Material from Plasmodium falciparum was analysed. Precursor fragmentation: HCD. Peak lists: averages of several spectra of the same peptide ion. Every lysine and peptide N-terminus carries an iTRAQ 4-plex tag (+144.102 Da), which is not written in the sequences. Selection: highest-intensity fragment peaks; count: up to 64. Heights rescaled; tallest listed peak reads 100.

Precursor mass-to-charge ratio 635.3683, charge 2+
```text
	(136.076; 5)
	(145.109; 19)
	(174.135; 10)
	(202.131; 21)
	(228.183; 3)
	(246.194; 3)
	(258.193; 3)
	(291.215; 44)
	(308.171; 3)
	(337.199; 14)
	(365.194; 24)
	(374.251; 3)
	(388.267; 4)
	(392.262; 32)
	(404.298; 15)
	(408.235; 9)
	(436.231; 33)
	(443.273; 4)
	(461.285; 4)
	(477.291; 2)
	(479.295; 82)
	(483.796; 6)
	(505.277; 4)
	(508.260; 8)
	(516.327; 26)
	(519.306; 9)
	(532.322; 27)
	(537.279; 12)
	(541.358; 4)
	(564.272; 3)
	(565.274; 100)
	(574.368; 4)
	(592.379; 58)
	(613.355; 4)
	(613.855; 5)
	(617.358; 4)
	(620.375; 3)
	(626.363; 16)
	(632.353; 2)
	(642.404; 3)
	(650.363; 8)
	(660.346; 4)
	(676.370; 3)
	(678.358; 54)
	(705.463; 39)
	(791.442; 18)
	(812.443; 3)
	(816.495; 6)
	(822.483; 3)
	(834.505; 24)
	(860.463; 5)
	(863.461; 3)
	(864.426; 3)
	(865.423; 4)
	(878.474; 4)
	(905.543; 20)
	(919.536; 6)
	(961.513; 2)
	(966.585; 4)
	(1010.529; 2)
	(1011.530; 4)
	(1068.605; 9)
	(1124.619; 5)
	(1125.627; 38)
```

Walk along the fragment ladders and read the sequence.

With a charge of 2+, the precursor at m/z 635.3683 amounts to 1268.722 Da as a neutral molecule.

The y series goes from the C-terminus, and its starting value is water plus a proton (19.018):
y1 291.215: +272.197 = K(+144.10)
y2 392.262: +101.047 = T
y3 479.295: +87.033 = S
y4 592.379: +113.084 = L/I
y5 705.463: +113.084 = L/I
y6 834.505: +129.042 = E
y7 905.543: +71.038 = A
y8 1068.605: +163.062 = Y
From the last y ion to the whole peptide (MH+): 201.12 = G with the terminal +144.10

b ions in order from the N-terminus, measured from a proton (1.007):
b1 202.131: +201.124 = G with the terminal +144.10
b2 365.194: +163.063 = Y
b3 436.231: +71.037 = A
b4 565.274: +129.043 = E
b5 678.358: +113.084 = L/I
b6 791.442: +113.084 = L/I
b7 878.474: +87.032 = S
Taking water and the last b ion from MH+ leaves 373.24 = a gap that may be K(+144.10) + T (this step gives no order)

Spectrum assigned to GYAELLSTK (calc. 1268.722 Da). Telling L from I takes more than these masses.

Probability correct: 99%
Matched peaks: y1 (291.215), y2 (392.262), y3 (479.295), y4 (592.379), y5 (705.463), y6 (834.505), y7 (905.543), y8 (1068.605), b1 (202.131), b2 (365.194), b3 (436.231), b4 (565.274), b5 (678.358), b6 (791.442), b7 (878.474), y2-H2O (374.251), y3-H2O (461.285), y4-H2O (574.368), y6-H2O (816.495), b5-H2O (660.346), b7-H2O (860.463), b8-H2O (961.513), a1 (174.135), a2 (337.199), a3 (408.235), a4 (537.279), a5 (650.363), precursor-H2O 2+ (626.363), imm(Y) (136.076), cleaved tag (145.109)